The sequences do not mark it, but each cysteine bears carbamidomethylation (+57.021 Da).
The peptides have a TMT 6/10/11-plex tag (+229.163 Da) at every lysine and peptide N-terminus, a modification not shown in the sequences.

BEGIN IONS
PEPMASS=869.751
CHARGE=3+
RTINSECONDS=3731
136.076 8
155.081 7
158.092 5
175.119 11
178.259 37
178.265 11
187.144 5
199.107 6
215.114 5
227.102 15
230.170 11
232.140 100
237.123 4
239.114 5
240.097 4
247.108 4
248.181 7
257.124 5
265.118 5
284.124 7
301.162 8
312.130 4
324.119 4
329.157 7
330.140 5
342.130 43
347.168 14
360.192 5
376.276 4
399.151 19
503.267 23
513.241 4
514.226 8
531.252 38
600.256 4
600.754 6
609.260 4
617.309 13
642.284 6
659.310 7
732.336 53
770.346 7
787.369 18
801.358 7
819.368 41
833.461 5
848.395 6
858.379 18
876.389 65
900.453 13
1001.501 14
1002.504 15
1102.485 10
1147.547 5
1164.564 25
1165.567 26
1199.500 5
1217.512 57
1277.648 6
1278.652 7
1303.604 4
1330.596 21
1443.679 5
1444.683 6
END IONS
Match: GTDNDSGPEDLIYTIQQPSN[Deamidated]GR - near certain
Modified residues: deamidation on N20 | Monoisotopic mass: 2606.2299 Da | Matched intensity: 88% | Bonds covered: 17 of 21 | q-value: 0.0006
Peak annotations: 136.076 -> imm. Y, 155.081 -> int. GP, 158.092 -> y1-NH3, 175.119 -> y1, 199.107 -> int. PE-CO, 215.114 -> y2-NH3, 227.102 -> int. PE, 230.170 -> whole tag, 232.140 -> y2, 237.123 -> int. YT-CO, 247.108 -> int. YT-H2O, 257.124 -> y5-H2O^2, 265.118 -> int. YT, 284.124 -> int. GPE, 324.119 -> int. PED-H2O, 329.157 -> y3-H2O, 330.140 -> y3-NH3, 342.130 -> int. PED, 347.168 -> y3, 399.151 -> int. GPED, 503.267 -> b3, 513.241 -> y5-H2O, 514.226 -> y5-NH3, 531.252 -> y5, 617.309 -> b4, 642.284 -> y6-NH3, 659.310 -> y6, 732.336 -> b5, 770.346 -> y7-NH3, 787.369 -> y7, 801.358 -> b6-H2O, 819.368 -> b6, 848.395 -> a7, 858.379 -> b7-H2O, 876.389 -> b7, 900.453 -> y8, 1001.501 -> y9, 1002.504 -> y9 iso1, 1102.485 -> b9, 1147.547 -> y10-NH3, 1164.564 -> y10, 1165.567 -> y10 iso1, 1199.500 -> b10-H2O, 1217.512 -> b10, 1277.648 -> y11, 1278.652 -> y11 iso1, 1330.596 -> b11, 1443.679 -> b12, 1444.683 -> b12 iso1

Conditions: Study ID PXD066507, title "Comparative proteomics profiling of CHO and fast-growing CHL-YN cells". This one is from Cricetulus griseus. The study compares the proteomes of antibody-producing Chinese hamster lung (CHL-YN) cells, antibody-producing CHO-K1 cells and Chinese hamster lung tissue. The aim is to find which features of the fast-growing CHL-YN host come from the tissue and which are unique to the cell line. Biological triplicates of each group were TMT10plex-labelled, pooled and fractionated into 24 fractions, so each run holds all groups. The protease used was trypsin. Instrument used: Orbitrap Fusion Lumos. Fragmentation used: HCD.